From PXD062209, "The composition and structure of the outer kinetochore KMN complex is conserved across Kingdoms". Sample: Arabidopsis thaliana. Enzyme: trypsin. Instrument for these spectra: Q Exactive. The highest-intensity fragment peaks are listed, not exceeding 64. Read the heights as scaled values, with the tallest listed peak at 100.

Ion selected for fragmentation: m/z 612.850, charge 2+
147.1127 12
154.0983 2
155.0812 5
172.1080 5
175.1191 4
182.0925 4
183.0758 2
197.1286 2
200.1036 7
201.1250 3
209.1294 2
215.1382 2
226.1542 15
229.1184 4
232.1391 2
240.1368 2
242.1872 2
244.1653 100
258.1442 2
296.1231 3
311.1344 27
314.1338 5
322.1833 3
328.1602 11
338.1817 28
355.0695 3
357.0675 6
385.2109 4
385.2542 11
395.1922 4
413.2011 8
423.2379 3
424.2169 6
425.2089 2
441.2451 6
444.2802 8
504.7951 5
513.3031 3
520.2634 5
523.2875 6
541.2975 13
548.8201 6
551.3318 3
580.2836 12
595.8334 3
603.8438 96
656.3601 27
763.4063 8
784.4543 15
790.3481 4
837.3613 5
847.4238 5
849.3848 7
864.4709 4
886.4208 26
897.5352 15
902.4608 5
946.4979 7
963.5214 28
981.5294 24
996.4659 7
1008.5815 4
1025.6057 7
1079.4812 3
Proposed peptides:
1. QAQLKPDTVPK	0.99
Molecular formula: C54H93N15O17; Theoretical neutral mass: 1223.6874 Da; Share of listed intensity explained: 71%; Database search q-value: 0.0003; From protein: Cyanate hydratase (CYN, O22683); Order taken from the database: P6-D7, T8-V9
What each peak is:
m/z 147.1127: y_1
m/z 244.1653: y_2
m/z 444.2802: y_4
m/z 656.3601: y_6
m/z 784.4543: y_7
m/z 897.5352: y_8
m/z 1025.6057: y_9
m/z 513.3031: y_9(2+)
m/z 548.8201: y_10(2+)
m/z 200.1036: b_2
m/z 328.1602: b_3
m/z 441.2451: b_4
m/z 981.5294: b_9
m/z 226.1542: y_2-18
m/z 541.2975: y_5-18
m/z 182.0925: b_2-18
m/z 183.0758: b_2-17
m/z 311.1344: b_3-17
m/z 423.2379: b_4-18
m/z 424.2169: b_4-17
m/z 551.3318: b_5-18
m/z 763.4063: b_7-18
m/z 963.5214: b_9-18
m/z 172.1080: a_2
m/z 603.8438: parent-18(2+)
m/z 197.1286: int VP
m/z 201.1250: int TV
m/z 242.1872: int LK
m/z 296.1231: int PDT-18
m/z 314.1338: int PDT
m/z 413.2011: int PDTV